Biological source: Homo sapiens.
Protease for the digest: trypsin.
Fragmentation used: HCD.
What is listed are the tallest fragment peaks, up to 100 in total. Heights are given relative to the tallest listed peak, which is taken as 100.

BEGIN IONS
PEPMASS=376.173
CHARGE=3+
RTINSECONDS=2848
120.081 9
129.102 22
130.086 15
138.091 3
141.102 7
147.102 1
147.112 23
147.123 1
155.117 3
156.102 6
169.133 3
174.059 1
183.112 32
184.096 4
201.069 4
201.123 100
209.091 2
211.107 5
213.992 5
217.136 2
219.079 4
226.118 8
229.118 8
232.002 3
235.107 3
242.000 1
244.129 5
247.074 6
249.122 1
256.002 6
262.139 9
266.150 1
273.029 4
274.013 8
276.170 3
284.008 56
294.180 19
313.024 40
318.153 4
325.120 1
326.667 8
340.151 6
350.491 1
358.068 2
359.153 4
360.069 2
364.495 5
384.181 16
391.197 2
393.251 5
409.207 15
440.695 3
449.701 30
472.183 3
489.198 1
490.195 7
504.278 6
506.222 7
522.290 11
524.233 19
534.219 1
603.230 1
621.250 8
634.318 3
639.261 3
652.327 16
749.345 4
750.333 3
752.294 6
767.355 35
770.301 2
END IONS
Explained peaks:
ion	m/z
immonium F	120.08
y1-H2O	129.10
y1-NH3	130.09
y1	147.11
a2	201.12
b2-H2O	211.11
int(MD-CO)	219.08
b2	229.12
y2-H2O	244.13
int(MD)	247.07
y2	262.14
y5-NH3 2+	318.15
y5 2+	326.67
int(DKD)	359.15
y6 2+	384.18
y3-H2O	391.20
y3	409.21
y7-H2O 2+	440.70
y7 2+	449.70
int(MDKD)	490.20
y4-H2O	506.22
y4	524.23
y5-H2O	634.32
y5	652.33
y6-H2O	749.35
y6-NH3	750.33
y6	767.36
Rank 1: DLMDKDFDK [very high, 99%]
Modifications: none; Formula: C48H75N11O18S; Matched intensity: 57%; Backbone bonds with an ion: 7 of 8; Observed mass: 1125.497 Da